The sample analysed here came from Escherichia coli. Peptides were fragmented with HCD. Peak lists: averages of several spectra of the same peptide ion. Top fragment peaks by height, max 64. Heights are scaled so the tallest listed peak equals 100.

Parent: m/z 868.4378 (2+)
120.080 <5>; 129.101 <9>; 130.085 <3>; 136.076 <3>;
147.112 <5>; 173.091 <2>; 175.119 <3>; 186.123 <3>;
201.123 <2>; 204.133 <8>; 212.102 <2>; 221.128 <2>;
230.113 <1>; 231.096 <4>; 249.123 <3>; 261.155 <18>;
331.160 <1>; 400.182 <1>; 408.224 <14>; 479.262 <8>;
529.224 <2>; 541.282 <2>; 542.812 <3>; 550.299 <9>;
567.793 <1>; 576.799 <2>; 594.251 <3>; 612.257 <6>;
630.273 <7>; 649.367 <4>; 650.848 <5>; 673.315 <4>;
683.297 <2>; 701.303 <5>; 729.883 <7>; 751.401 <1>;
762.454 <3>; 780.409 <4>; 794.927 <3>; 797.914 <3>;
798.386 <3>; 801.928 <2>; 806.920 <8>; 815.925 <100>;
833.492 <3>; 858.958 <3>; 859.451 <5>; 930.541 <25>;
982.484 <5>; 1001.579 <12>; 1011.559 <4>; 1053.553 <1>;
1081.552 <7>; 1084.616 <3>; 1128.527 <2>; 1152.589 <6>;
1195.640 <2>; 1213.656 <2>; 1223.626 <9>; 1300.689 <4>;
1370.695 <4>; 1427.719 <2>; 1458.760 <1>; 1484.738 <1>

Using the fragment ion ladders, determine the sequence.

The precursor at m/z 868.4378, charge 2+, has a neutral mass of 1734.861 Da.

Reading from the C-terminal end, the y series starts at water plus a proton (19.018):
y1 147.112: +128.094 = K
y2 204.133: +57.021 = G
y3 261.155: +57.022 = G
y4 408.224: +147.069 = F
y5 479.262: +71.038 = A
y6 550.299: +71.037 = A
y7 649.367: +99.068 = V
y8 762.454: +113.087 = L/I
y9 833.492: +71.038 = A
y10 930.541: +97.049 = P
y11 1001.579: +71.038 = A
How far from the last y ion to MH+? 734.29 = a stretch of undetermined residues

The b series goes from the N-terminus, and its starting value is a proton (1.007):
b2 173.091: +172.084 = tentatively A + T, order unknown
b3 230.113: +57.022 = G
b4 331.160: +101.047 = T

b 331.160 plus y 1001.579 differs from the neutral mass plus two protons by 404.14 = a stretch of undetermined residues

Partial sequence: (172.084 Da)GT(404.14 Da)APALVAAFGGK. Each L may be isoleucine.

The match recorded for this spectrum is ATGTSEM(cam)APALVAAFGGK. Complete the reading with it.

172.084 Da is AT, whose residues add up to 172.085.
404.14 Da is SEM(cam), whose residues add up to 404.137.
Total: 1734.861 Da calculated, 1734.861 Da from the precursor.

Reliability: secure
Matched peaks: 120.080 = imm(F) | 129.101 = y1-18 | 130.085 = y1-17 | 147.112 = y1 | 173.091 = b2 | 186.123 = y2-18 | 204.133 = y2 | 212.102 = b3-18 | 230.113 = b3 | 261.155 = y3 | 331.160 = b4 | 400.182 = b5-18 | 408.224 = y4 | 479.262 = y5 | 529.224 = b6-18 | 550.299 = y6 | 649.367 = y7 | 650.848 = y13-18(2+) | 762.454 = y8 | 833.492 = y9 | 930.541 = y10 | 1001.579 = y11 | 1300.689 = y13-18